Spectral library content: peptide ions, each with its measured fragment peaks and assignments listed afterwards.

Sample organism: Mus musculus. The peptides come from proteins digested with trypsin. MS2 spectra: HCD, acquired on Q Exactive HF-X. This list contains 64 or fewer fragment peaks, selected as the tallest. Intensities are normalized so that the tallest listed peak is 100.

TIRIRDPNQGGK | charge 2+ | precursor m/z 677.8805
110.071 <10>
129.092 <4>
129.102 <73> "y_1-H2O"
130.086 <10> "y_1-NH3"
147.113 <12> "y_1"
155.082 <6>
175.119 <7>
186.123 <10> "y_2-H2O"
187.144 <7> "a_2"
204.135 <6> "y_2"
209.093 <4>
215.139 <5> "b_2"
217.883 <12>
226.118 <6>
234.124 <4>
255.145 <20>
261.157 <6> "y_3"
262.118 <8>
283.177 <8>
312.167 <22>
323.136 <5>
371.242 <7> "b_3"
381.188 <6>
399.201 <17>
410.731 <4>
412.218 <6>
449.236 <5>
472.213 <8>
527.244 <10>
550.293 <4>
582.301 <4>
582.400 <6>
591.822 <7>
592.827 <8>
600.310 <78> "y_6"
605.321 <6>
613.326 <5>
613.833 <100>
627.346 <5> "y_11^2+"
635.315 <4>
638.347 <4>
640.421 <4> "b_5"
642.303 <4>
644.357 <27>
644.693 <10>
645.318 <17>
647.355 <4>
648.337 <5>
655.869 <28>
656.849 <5>
658.438 <9>
659.322 <12>
660.310 <44>
660.850 <5>
661.329 <13>
667.457 <4>
668.857 <19>
669.370 <63> "prec-NH3^2+"
715.344 <7> "y_7"
738.423 <14> "b_6-NH3"
755.453 <29> "b_6"
798.386 <4>
826.395 <4>
984.519 <5> "y_9"
Probability correct: 99%